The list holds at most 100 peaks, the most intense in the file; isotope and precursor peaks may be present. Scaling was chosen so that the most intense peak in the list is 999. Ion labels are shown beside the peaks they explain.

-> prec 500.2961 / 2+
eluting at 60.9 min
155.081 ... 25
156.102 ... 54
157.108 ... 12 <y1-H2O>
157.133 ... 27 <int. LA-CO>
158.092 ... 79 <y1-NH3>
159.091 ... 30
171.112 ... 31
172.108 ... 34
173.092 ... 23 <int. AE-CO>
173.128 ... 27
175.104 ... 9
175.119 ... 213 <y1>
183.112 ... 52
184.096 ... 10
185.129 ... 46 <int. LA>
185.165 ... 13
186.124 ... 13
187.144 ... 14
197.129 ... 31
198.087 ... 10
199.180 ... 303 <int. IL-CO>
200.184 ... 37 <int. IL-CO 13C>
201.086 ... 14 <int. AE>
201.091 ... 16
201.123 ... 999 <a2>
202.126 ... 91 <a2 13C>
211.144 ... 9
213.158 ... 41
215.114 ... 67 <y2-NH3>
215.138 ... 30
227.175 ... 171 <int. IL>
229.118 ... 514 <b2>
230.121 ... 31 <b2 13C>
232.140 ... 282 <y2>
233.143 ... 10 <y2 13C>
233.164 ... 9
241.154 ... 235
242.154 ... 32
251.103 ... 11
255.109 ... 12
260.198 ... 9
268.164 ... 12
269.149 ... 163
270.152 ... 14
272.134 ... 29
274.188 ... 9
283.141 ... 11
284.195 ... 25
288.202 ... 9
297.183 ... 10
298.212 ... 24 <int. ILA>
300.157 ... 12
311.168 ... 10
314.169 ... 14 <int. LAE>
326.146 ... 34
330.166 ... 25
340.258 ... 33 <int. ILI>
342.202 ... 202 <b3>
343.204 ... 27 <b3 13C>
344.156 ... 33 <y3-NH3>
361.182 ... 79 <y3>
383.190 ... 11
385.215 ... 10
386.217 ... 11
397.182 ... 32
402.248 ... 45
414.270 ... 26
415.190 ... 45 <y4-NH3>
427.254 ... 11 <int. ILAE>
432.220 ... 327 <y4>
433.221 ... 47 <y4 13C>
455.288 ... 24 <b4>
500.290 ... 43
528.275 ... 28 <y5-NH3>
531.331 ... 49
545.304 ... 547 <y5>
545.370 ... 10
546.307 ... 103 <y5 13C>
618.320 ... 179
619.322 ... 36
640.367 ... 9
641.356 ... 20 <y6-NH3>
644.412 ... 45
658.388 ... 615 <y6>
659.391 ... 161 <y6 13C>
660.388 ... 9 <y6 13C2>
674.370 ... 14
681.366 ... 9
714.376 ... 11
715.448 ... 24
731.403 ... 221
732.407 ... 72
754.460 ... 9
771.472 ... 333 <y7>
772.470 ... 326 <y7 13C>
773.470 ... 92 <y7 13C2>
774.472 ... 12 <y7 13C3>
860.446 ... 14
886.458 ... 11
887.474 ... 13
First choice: DILILAEGR 50% / DIILLAEGR 50%

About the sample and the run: Experimental condition: organism: marine metagenome; setting: surface seawater, about 6 m depth, South Pacific Ocean. The proteins were cleaved with trypsin. The mass spectrometer used was Q Exactive HF, with HCD as the fragmentation method.